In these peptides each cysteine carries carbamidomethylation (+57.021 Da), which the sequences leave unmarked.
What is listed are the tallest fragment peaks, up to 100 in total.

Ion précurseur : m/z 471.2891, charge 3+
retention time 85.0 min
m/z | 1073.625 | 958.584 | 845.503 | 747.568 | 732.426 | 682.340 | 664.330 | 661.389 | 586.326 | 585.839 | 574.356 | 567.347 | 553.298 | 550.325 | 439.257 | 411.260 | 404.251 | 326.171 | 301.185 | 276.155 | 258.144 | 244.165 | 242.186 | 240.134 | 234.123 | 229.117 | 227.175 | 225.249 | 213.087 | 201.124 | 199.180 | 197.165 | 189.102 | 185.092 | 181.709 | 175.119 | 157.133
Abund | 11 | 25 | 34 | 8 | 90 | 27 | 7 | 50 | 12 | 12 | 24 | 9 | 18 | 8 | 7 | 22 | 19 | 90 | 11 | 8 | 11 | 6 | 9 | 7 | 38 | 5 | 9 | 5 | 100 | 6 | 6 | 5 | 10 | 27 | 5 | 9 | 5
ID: LKPDLIASGIKEK
Confidence: 99%
Mods: none
Molecular formula: C64H114N16O19
Monoisotopic mass: 1410.8446 Da
Matched intensity: 74%
Measured neutral mass: 1410.845 Da
Order not fixed by the main ion series: L1-K2, G9-I10, E12-K13
Fragment annotation:
PD internal	213.087
PDL internal	326.171
y7	732.426
y6	661.389
y8	845.503
PD-CO internal	185.092
y9	958.584
y5	574.356
y3	404.251
y11++	585.839
y10	1073.625
y2-H2O	258.144
b2	242.186
b5	567.347
LI internal	227.175
y2	276.155
b5-NH3	550.325
b9-H2O++	439.257
LI-CO internal	199.180
DL-CO internal	201.124
DL internal	229.117

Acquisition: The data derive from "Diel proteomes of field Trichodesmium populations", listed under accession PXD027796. Recorded for this sample: organism: Trichodesmium; material: colonies of mixed morphology; setting: open ocean surface, subtropical Atlantic; extract: SDS protein extract, tryptic digest. Digestion of the proteins employed trypsin. MS/MS acquired on Q Exactive HF.